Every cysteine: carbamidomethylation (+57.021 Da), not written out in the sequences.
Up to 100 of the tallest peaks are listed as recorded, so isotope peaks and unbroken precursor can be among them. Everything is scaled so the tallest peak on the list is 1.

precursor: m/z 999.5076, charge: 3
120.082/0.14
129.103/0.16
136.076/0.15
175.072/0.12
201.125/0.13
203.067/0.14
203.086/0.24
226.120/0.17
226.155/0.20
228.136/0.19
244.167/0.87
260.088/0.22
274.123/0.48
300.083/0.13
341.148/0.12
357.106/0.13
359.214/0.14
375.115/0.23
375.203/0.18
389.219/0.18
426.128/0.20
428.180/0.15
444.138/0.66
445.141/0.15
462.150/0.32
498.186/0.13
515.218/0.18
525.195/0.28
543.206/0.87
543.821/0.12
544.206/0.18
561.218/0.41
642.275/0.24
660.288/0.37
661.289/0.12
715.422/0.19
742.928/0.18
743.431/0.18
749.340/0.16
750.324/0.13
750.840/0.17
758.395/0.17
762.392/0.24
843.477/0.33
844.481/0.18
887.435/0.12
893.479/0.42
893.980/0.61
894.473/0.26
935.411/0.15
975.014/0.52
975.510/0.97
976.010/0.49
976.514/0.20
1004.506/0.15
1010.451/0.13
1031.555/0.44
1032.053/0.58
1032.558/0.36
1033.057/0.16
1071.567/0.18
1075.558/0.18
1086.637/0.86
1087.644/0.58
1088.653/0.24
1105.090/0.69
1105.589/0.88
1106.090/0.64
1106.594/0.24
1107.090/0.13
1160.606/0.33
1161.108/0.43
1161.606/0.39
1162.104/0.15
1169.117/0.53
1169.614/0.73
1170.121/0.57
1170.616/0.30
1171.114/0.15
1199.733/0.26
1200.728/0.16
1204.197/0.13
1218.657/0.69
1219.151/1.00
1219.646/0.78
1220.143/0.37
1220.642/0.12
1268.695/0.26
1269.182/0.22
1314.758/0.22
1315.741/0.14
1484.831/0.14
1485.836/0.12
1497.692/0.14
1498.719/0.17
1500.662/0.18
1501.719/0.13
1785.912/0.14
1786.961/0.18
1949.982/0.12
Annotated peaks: 120.082 is immonium F, 129.103 is y1-H2O+, 136.076 is immonium Y, 175.072 is a2+, 203.067 is b2+, 226.120 is int QP, 226.155 is y2-H2O+, 228.136 is int VQ, 244.167 is y2+, 260.088 is int SDG, 300.083 is b3-H2O+, 357.106 is b4-H2O+, 375.115 is b4+, 375.203 is int VQF, 389.219 is int QFL, 444.138 is b5-H2O+, 445.141 is b5-H2O+ isotope, 462.150 is b5+, 543.206 is b6-H2O+, 543.821 is y9++, 544.206 is b6-H2O+ isotope, 561.218 is b6+, 642.275 is b7-H2O+, 660.288 is b7+, 661.289 is b7+ isotope, 715.422 is int PKTQFL, 742.928 is y13++, 743.431 is y13++ isotope, 843.477 is y7-H2O+, 844.481 is y7-H2O+ isotope, 893.479 is y16++, 893.980 is y16++ isotope, 935.411 is b9+, 975.014 is y17++, 975.510 is y17++ isotope, 976.010 is y17++ 2nd isotope, 976.514 is y17++ 3rd isotope, 1031.555 is y18++, 1032.053 is y18++ isotope, 1032.558 is y18++ 2nd isotope, 1033.057 is y18++ 3rd isotope, 1086.637 is y9+, 1087.644 is y9+ isotope, 1088.653 is y9+ 2nd isotope, 1105.090 is y19++, 1105.589 is y19++ isotope, 1106.090 is y19++ 2nd isotope, 1106.594 is y19++ 3rd isotope, 1160.606 is y20-NH3++, 1161.108 is y20-NH3++ isotope, 1161.606 is y20-NH3++ 2nd isotope, 1162.104 is y20-NH3++ 3rd isotope, 1169.117 is y20++, 1169.614 is y20++ isotope, 1170.121 is y20++ 2nd isotope, 1170.616 is y20++ 3rd isotope, 1199.733 is y10+, 1200.728 is y10+ isotope, 1218.657 is y21++, 1219.151 is y21++ isotope, 1219.646 is y21++ 2nd isotope, 1220.143 is y21++ 3rd isotope, 1314.758 is y11+, 1484.831 is y13+, 1485.836 is y13+ isotope
Possible identities:
#1 DSDGSVVQFLYGEDGLDIPKTQFLQPK: 0.99
Theoretical neutral mass: 2995.4815 Da
Share of listed intensity explained: 80%
Bond coverage: 14 of 26
Observed mass: 2995.501 Da
Stretches of unproven order: D1-S2, D3-G4, G12-D14, G15-L16, P19-Q25, P26-K27

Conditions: Sample source (organism): Homo sapiens. Experimental condition: extract: whole proteome; method: triplex SILAC (light/medium/heavy), basic reversed-phase fractionation, Q Exactive; silac mix: light DMSO, medium lenalidomide 1 uM, heavy lenalidomide 10 uM; fraction: 14. Digestion protease: trypsin. The method of fragmentation was HCD.